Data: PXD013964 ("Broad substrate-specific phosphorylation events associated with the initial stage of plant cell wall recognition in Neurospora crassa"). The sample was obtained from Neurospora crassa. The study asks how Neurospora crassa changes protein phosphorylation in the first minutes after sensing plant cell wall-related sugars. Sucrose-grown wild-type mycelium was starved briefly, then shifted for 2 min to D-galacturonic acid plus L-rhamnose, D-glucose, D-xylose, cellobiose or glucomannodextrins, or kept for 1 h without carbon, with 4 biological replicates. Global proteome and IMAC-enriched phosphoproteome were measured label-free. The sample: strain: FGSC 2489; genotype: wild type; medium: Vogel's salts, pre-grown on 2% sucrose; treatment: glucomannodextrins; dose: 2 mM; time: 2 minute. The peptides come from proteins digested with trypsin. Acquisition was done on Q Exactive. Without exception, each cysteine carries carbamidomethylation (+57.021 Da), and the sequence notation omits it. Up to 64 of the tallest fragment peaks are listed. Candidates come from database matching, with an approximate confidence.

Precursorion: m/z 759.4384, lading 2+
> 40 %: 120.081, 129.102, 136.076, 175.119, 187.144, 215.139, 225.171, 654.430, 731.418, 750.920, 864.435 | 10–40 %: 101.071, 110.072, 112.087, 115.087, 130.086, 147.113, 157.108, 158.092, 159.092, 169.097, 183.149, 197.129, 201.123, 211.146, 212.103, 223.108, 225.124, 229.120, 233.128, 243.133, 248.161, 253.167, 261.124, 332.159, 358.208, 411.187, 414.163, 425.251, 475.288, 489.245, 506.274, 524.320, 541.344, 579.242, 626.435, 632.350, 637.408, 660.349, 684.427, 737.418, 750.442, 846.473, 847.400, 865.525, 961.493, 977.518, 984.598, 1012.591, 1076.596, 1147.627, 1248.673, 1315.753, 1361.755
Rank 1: RITAVIPNFPYAR, probability 0.90
Modifications: none; Elemental formula: C71H112N20O17; Matched intensity: 66%; Cleavages seen: 9 of 12; Protein match: ribose-phosphate diphosphokinase (NCU06970, V5IML6); Protein's organism: Neurospora crassa; Neutral mass: 1516.862 Da
Interpreted peaks: 175.119 is y1, 506.274 is y4, 864.435 is y7, 977.518 is y8, 1076.596 is y9, 1147.627 is y10, 1248.673 is y11, 1361.755 is y12, 541.344 is b5, 654.430 is b6, 865.525 is b8, 1012.591 is b9, 157.108 is y1-H2O, 158.092 is y1-NH3, 489.245 is y4-NH3, 253.167 is b2-NH3, 425.251 is b4-NH3, 524.320 is b5-NH3, 637.408 is b6-NH3, 626.435 is a6, 984.598 is a9, 750.920 is precursor-NH3++, 183.149 is internal IP-CO, 187.144 is internal IT-CO, 197.129 is internal IT-H2O, 211.146 is internal IP, 212.103 is internal PN, 215.139 is internal IT, 233.128 is internal PY-CO, 261.124 is internal PY, 332.159 is internal PYA, 112.087 is immonium R-NH3, 120.081 is immonium F, 136.076 is immonium Y